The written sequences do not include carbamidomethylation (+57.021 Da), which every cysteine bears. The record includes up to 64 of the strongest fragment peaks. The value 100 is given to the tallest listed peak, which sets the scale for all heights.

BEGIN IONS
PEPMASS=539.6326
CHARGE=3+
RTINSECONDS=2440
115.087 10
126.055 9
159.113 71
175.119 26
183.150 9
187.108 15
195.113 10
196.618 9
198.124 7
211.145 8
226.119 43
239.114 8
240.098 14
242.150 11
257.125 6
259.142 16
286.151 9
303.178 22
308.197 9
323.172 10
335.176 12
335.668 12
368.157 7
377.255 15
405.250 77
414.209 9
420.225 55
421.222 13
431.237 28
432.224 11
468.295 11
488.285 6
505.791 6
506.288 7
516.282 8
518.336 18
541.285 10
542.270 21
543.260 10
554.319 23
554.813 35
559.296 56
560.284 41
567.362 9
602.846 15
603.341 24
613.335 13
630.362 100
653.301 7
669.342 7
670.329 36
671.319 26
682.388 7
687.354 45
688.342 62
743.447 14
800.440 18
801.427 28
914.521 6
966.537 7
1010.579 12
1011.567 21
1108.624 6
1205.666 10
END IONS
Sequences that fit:
1) SVPQPPPLLQQQQR as its M+1 isotope (uncertain)
2) SVPQ[Deamidated]PPPLLQQQQR (outside chance)
3) SVPQPPPLLQ[Deamidated]QQQR (outside chance)
Marked peaks for the first candidate: 159.113 is a2 | 175.119 is y1 | 187.108 is b2 | 286.151 is y2-NH3 | 303.178 is y2 | 308.197 is int PPL | 323.172 is int PQP | 335.668 is y5-NH3++ | 405.250 is int PPPL | 414.209 is y3-NH3 | 420.225 is int PQPP | 431.237 is y3 | 505.791 is y8++ | 506.288 is y8++ isotope | 518.336 is int PPPLL | 541.285 is y4-H2O | 542.270 is y4-NH3 | 554.319 is y9++ | 559.296 is y4 | 602.846 is y10++ | 630.362 is int PQPPPL | 670.329 is y5-NH3 | 687.354 is y5 | 800.440 is y6 | 1010.579 is y8

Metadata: Organism: Homo sapiens. The technique used to fragment the peptides was HCD.